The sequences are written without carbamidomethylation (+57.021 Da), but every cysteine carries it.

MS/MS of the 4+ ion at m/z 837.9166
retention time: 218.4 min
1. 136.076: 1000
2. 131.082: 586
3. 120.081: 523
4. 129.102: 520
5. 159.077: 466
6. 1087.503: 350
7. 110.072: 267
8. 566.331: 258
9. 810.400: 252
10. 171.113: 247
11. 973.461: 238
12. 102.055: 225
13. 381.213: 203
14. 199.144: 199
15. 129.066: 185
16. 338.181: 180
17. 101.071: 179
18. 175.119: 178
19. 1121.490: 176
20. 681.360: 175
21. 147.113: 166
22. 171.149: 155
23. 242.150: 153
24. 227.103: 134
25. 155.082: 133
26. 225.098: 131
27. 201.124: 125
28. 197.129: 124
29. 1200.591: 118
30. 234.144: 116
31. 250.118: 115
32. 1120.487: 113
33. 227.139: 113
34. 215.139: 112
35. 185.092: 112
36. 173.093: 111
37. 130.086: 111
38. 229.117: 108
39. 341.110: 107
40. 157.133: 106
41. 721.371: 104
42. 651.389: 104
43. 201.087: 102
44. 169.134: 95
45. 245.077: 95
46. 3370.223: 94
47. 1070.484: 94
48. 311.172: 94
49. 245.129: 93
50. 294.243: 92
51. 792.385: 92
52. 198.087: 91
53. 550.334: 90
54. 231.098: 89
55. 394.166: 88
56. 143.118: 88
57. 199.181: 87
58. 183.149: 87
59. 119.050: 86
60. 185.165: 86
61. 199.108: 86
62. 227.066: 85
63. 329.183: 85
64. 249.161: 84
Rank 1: SALGAEDNYTLVSHLIATEYLNYEDGKFSK
Certainty: fairly high, 90%
Mods: none
Backbone bonds with an ion: 11 of 29
From protein: Methionine--tRNA ligase, cytoplasmic (MARS1, P56192)
Observed mass: 3347.637 Da
Order not fixed by the main ion series: S1-A2, L3-G4, A5-Y20, G26-K27
Annotation: 147.113 y1 | 234.144 y2 | 381.213 y3 | 566.331 y5 | 681.360 y6 | 810.400 y7 | 973.461 y8 | 1087.503 y9 | 1200.591 y10 | 159.077 b2 | 329.183 b4 | 129.102 y1-H2O | 130.086 y1-NH3 | 792.385 y7-H2O | 1070.484 y9-NH3 | 311.172 b4-H2O | 131.082 a2 | 101.071 int GA-CO | 129.066 int GA | 143.118 int LG-CO | 155.082 int AT-H2O | 171.113 int LG | 173.093 int AT | 197.129 int TL-H2O | 201.087 int AE | 215.139 int TL | 225.098 int SH | 227.066 int ED-H2O | 231.098 int TE | 242.150 int ALG | 245.077 int ED | 338.181 int SHL | 102.055 immonium E | 110.072 immonium H | 120.081 immonium F | 136.076 immonium Y

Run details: This sample is of Homo sapiens origin. The sample: strain: primary human umbilical vein endothelial cells (HUVEC); material: cells; extract: nuclear protein fraction; treatment: untreated control; method: Q Exactive, data-dependent label-free. Fragmentation used: HCD.